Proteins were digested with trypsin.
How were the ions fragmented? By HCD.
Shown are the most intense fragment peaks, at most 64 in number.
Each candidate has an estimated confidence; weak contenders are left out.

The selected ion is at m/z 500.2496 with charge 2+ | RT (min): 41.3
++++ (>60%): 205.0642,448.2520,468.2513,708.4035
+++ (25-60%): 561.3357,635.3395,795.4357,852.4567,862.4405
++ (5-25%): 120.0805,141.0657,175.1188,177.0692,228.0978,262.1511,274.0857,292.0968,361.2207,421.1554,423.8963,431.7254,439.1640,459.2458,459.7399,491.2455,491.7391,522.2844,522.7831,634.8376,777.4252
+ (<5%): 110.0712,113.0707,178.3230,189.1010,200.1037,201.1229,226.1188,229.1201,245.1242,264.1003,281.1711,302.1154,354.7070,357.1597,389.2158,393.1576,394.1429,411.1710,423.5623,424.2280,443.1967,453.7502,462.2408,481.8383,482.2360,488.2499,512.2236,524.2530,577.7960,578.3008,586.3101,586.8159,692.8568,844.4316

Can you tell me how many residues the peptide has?
It has 9 residues.

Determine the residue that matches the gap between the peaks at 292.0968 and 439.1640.
The separation is 147.0672, consistent with phenylalanine (F) at residue mass 147.0684.

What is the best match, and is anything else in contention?
M[Oxidation]GSFISVSR (very strong)

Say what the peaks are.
[(120.0805, "immonium F"), (141.0657, "b2-64"), (175.1188, "y1"), (177.0692, "a2"), (201.1229, "internal-IS"), (205.0642, "b2"), (228.0978, "b3-64"), (245.1242, "y2-17"), (262.1511, "y2"), (264.1003, "a3"), (274.0857, "b3-18"), (281.1711, "y5^2+"), (292.0968, "b3"), (354.7070, "y6^2+"), (361.2207, "y3"), (389.2158, "y7-18^2+"), (411.1710, "a4"), (421.1554, "b4-18"), (439.1640, "b4"), (448.2520, "y4"), (468.2513, "precursor-64^2+"), (488.2499, "b5-64"), (491.2455, "precursor-18^2+"), (491.7391, "precursor-17^2+"), (561.3357, "y5"), (708.4035, "y6"), (777.4252, "y7-18"), (795.4357, "y7"), (852.4567, "y8")]